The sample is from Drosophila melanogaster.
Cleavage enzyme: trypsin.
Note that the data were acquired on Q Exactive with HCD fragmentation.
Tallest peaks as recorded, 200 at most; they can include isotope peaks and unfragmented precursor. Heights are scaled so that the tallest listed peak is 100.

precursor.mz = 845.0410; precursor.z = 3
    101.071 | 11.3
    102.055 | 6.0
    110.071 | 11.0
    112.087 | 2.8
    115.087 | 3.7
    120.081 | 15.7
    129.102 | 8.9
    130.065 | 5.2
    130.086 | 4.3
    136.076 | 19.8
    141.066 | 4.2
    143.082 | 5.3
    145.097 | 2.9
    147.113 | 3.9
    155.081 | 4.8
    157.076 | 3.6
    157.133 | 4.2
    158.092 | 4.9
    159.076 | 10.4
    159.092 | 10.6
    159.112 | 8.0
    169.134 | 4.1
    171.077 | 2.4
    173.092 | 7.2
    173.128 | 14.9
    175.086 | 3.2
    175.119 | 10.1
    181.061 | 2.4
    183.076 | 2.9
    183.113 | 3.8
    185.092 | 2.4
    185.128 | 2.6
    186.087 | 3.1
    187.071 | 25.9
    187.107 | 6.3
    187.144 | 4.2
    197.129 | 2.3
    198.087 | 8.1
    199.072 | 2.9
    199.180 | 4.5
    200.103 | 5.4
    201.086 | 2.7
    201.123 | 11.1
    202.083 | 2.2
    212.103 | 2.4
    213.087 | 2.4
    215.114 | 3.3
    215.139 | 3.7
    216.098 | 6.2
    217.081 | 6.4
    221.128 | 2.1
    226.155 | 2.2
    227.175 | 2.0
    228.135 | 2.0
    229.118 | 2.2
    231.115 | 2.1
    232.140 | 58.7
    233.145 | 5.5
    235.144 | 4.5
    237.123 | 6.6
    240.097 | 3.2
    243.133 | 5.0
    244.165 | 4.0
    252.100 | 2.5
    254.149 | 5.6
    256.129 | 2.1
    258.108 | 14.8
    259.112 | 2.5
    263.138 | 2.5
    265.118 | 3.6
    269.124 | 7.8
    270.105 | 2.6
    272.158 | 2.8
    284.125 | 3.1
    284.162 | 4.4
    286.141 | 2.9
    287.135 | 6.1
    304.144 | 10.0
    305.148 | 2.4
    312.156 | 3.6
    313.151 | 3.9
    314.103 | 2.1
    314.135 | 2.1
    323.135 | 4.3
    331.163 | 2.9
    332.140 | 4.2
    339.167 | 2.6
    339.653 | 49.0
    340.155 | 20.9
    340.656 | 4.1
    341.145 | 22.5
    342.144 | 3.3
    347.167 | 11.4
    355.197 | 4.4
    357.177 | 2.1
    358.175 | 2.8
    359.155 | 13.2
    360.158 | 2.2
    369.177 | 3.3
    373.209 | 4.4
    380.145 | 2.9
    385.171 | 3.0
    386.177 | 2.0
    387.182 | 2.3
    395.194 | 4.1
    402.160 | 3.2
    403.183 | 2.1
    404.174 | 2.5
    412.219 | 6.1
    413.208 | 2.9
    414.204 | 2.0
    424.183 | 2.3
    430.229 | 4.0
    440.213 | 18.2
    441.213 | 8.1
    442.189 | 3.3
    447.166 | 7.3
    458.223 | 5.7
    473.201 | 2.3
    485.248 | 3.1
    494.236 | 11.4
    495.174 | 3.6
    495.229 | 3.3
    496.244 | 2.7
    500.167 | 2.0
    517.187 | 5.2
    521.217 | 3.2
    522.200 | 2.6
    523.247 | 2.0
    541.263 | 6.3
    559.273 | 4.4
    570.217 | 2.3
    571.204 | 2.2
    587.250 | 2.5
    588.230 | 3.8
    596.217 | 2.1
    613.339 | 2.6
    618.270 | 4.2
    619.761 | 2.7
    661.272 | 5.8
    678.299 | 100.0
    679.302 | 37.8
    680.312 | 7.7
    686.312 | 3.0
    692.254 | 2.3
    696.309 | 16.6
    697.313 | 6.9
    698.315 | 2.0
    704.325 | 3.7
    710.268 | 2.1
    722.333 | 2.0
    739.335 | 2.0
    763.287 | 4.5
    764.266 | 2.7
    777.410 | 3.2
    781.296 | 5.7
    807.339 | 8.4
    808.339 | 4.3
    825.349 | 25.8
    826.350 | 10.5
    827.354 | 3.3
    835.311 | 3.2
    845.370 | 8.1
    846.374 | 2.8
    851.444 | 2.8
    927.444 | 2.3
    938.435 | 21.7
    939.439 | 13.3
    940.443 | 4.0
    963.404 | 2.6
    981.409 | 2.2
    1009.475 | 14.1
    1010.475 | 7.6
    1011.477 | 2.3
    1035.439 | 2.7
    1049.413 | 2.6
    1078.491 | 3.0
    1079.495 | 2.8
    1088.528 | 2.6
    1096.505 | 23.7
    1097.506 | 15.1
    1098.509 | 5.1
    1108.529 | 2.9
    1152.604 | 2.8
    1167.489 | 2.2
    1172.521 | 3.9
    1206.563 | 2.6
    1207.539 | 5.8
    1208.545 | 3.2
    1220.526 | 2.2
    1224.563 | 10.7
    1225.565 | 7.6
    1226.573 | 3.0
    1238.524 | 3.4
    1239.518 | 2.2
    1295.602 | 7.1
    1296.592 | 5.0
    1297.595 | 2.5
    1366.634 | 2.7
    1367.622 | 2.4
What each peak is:
mz,ion
175.119,y1 +R
232.140,y2 +G
347.167,y3 +D
494.236,y4 +F
696.309,y5 +W[Oxidation]
825.349,y6 +E
938.435,y7 +I
1009.475,y8 +A
1096.505,y9 +S
1224.563,y10 +Q
1295.602,y11 +A
1366.634,y12 +A
187.071,b2 +GE
258.108,b3 +A
359.155,b4 +T
458.223,b5 +V
559.273,b6 +T
722.333,b7 +Y
1167.489,b11
1238.524,b12 +A
158.092,y1-NH3
215.114,y2-NH3
678.299,y5-H2O
339.653,y5-H2O++
807.339,y6-H2O
404.174,y6-H2O++
1078.491,y9-H2O
1206.563,y10-H2O
1207.539,y10-NH3
240.097,b3-H2O
341.145,b4-H2O
440.213,b5-H2O
541.263,b6-H2O
704.325,b7-H2O
159.076,a2
331.163,a4
430.229,a5
115.087,internal-AA-CO
143.082,internal-AA
145.097,internal-AT-CO
155.081,internal-AT-H2O
157.133,internal-AI-CO
173.092,internal-AT
173.128,internal-TV-CO
183.076,internal-EA-H2O
183.113,internal-TV-H2O
185.128,internal-AI
186.087,internal-NA
198.087,internal-TN-H2O
199.072,internal-DT-H2O
200.103,internal-AQ
201.086,internal-EA
201.123,internal-TV
215.139,internal-IE-CO
216.098,internal-TN
217.081,internal-DT
237.123,internal-TY-CO
243.133,internal-IE
254.149,internal-ATV-H2O
265.118,internal-TY
269.124,internal-TNA-H2O
272.158,internal-ATV
287.135,internal-TNA
373.209,internal-ATVT
380.145,internal-TYD
402.160,internal-DTNA
495.174,internal-TYDD
522.200,internal-W[Oxidation]FDG
101.071,imm Q
102.055,imm E
112.087,imm R-NH3
120.081,imm F
136.076,imm Y
159.092,imm W
233.145,y2 isotope
259.112,b3 isotope
340.155,y5-H2O++ isotope
340.656,y5-H2O++ 2nd isotope
360.158,b4 isotope
441.213,b5-H2O isotope
679.302,y5-H2O isotope
697.313,y5 isotope
698.315,y5 2nd isotope
808.339,y6-H2O isotope
826.350,y6 isotope
827.354,y6 2nd isotope
939.439,y7 isotope
940.443,y7 2nd isotope
1010.475,y8 isotope
1011.477,y8 2nd isotope
1079.495,y9-H2O isotope
1097.506,y9 isotope
1098.509,y9 2nd isotope
1208.545,y10-NH3 isotope
1225.565,y10 isotope
1226.573,y10 2nd isotope
1239.518,b12 isotope
Peptide: GEATVTYDDTNAAQSAIEW[Oxidation]FDGR
Estimated probability: 90%
Next best: none found
Mods: oxidation on W19
Molecular formula: C108H157N29O42
Monoisotopic mass: 2532.1041 Da
Bonds covered: 18 of 22
From protein: RNA-binding protein cabeza (caz, Q27294)
Location: 170-192
Organism: Drosophila melanogaster
Observed mass: 2532.101 Da
Order not shown by the fragments: G1-E2, D8-N11